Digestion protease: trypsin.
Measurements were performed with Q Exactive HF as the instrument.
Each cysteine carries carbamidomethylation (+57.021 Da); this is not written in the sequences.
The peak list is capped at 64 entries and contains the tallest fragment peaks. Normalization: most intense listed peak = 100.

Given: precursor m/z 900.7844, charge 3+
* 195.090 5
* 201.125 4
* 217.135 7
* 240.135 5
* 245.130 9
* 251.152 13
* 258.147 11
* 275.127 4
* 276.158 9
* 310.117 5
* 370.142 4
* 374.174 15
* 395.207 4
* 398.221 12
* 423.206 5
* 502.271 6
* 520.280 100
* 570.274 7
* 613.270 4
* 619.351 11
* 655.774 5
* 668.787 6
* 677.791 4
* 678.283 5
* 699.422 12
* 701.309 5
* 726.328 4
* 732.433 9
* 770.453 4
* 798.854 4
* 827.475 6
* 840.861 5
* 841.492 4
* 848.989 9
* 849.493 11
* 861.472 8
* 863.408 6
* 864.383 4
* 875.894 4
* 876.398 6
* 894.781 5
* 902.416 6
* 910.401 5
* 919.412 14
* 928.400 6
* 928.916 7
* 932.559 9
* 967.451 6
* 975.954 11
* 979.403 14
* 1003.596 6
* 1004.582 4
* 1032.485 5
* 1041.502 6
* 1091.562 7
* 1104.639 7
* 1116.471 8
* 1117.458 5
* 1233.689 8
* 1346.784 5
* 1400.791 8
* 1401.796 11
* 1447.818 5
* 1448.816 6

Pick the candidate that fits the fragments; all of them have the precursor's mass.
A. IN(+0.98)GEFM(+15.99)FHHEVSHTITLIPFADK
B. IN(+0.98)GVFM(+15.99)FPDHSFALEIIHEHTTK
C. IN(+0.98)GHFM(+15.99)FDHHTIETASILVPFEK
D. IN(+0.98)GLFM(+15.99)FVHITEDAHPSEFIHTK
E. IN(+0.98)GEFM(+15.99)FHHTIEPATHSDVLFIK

C, IN(+0.98)GHFM(+15.99)FDHHTIETASILVPFEK.

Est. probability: 95%
Annotation:
m/z 276.158: y2
m/z 520.280: y4
m/z 619.351: y5
m/z 732.433: y6
m/z 932.559: y8
m/z 1003.596: y9
m/z 1104.639: y10
m/z 1233.689: y11
m/z 1346.784: y12
m/z 1447.818: y13
m/z 861.472: y15++
m/z 423.206: b4
m/z 570.274: b5
m/z 864.383: b7
m/z 979.403: b8
m/z 1116.471: b9
m/z 677.791: b11++
m/z 798.854: b13++
m/z 928.400: b16++
m/z 1041.502: b18++
m/z 502.271: y4-H2O
m/z 668.787: b11-H2O++
m/z 840.861: b14-NH3++
m/z 875.894: b15-H2O++
m/z 876.398: b15-NH3++
m/z 919.412: b16-H2O++
m/z 975.954: b17-H2O++
m/z 1032.485: b18-H2O++
m/z 201.125: a2
m/z 258.147: a3
m/z 395.207: a4
m/z 894.781: prec-H2O+++
m/z 195.090: internal GH
m/z 217.135: internal PF-CO
m/z 245.130: internal PF
m/z 275.127: internal HH
m/z 310.117: internal N(+0.98)GH
m/z 374.174: internal PFE
m/z 1448.816: y13 isotope